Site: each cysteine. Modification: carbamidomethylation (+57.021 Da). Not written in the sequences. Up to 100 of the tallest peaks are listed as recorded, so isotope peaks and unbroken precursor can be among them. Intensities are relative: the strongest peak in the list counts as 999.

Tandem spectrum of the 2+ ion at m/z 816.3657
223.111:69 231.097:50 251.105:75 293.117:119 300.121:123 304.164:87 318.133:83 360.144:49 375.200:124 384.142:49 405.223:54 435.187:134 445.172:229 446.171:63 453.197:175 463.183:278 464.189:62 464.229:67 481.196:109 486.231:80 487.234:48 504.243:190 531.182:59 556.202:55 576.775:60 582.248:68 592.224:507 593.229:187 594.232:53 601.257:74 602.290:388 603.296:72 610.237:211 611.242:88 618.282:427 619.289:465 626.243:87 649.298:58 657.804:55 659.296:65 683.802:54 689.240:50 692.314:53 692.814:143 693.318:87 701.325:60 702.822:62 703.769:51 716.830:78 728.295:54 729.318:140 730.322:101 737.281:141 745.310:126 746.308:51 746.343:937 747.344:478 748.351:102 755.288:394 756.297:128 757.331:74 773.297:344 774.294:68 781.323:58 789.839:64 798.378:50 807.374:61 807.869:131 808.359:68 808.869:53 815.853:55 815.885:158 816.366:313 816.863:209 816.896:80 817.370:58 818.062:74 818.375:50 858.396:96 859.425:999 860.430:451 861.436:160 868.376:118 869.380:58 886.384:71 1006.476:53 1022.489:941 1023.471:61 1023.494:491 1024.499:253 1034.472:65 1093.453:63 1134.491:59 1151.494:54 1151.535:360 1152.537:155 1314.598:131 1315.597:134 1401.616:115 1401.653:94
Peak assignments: 304.16 y2, 375.20 y3, 504.24 y4, 618.28 y5, 746.34 y6, 859.43 y7, 1022.49 y8, 1151.54 y9, 1314.60 y10, 657.80 y10++, 1401.62 y11, 701.33 y11++, 231.10 b2, 318.13 b3, 481.20 b4, 610.24 b5, 773.30 b6, 886.38 b7, 486.23 y4-H2O, 601.26 y5-NH3, 729.32 y6-NH3, 1134.49 y9-NH3, 649.30 y10-NH3++, 692.31 y11-H2O++, 692.81 y11-NH3++, 300.12 b3-H2O, 463.18 b4-H2O, 592.22 b5-H2O, 755.29 b6-H2O, 868.38 b7-H2O, 453.20 a4, 745.31 a6, 807.37 precursor-H2O++, 816.37 precursor++, 251.11 internal SY, 464.19 b4-H2O 13C, 487.23 y4-H2O 13C, 593.23 b5-H2O 13C, 594.23 b5-H2O 13C2, 611.24 b5 13C, 693.32 y11-NH3++ 13C, 730.32 y6-NH3 13C, 746.31 a6 13C, 747.34 y6 13C, 748.35 y6 13C2, 756.30 b6-H2O 13C, 774.29 b6 13C, 816.86 precursor++ 13C, 817.37 precursor++ 13C2, 860.43 y7 13C, 861.44 y7 13C2, 869.38 b7-H2O 13C, 1023.49 y8 13C, 1024.50 y8 13C2, 1152.54 y9 13C, 1315.60 y10 13C
Putative IDs:
* ETSYEYLQNEAER | 0.99
Molecular formula: C69H102N18O28; Monoisotopic mass: 1630.7111 Da; Error: +3.5 ppm; Matched intensity: 74%; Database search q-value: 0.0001; Precursor neutral mass: 1630.717 Da; Order not shown by the fragments: E1-T2, E12-R13

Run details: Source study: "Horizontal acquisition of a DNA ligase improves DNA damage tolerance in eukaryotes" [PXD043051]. Sample species: Adineta vaga. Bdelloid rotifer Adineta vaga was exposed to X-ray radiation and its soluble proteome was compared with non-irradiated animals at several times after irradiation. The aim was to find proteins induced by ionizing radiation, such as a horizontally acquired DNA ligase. Experimental condition: material: whole animal soluble protein extract. Peptides were produced with trypsin as the protease. What were the spectra measured on? timsTOF Pro.